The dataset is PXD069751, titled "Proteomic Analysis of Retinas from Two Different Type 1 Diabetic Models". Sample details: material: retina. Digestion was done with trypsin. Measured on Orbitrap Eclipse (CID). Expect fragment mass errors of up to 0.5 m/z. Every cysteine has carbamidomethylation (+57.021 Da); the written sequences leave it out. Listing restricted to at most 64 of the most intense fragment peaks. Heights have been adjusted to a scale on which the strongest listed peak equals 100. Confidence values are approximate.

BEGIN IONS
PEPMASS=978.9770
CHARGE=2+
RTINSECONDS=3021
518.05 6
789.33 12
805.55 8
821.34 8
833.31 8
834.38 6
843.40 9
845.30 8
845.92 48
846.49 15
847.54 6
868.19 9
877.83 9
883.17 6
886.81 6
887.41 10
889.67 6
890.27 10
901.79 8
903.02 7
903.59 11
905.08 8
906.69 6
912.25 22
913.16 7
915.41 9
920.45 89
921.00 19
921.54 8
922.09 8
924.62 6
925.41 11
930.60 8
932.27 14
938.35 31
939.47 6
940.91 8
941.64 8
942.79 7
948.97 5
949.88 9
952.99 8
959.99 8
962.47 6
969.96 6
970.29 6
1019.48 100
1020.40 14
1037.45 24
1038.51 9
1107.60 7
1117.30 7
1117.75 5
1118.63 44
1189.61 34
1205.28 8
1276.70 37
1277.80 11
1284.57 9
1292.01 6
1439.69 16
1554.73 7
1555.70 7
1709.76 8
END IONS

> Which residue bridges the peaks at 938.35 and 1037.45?
The interval measures 99.10 and matches valine (V), residue mass 99.07.

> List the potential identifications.
LASMDYSAVVSEEDLVTK
Probability: 99%

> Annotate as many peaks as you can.
b8-H2O = 821.34; y7 = 833.31; y15^2 = 843.40; y16^2 = 887.41; y8 = 920.45; b9 = 938.35; b9 iso1 = 939.47; precursor-H2O^2 = 969.96; y9 = 1019.48; y9 iso1 = 1020.40; b10 = 1037.45; b10 iso1 = 1038.51; y10 = 1118.63; y11 = 1189.61; y12 = 1276.70; y12 iso1 = 1277.80; y13 = 1439.69; y14 = 1554.73; y14 iso1 = 1555.70; b16 = 1709.76

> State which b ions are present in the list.
b9, b10 and b16.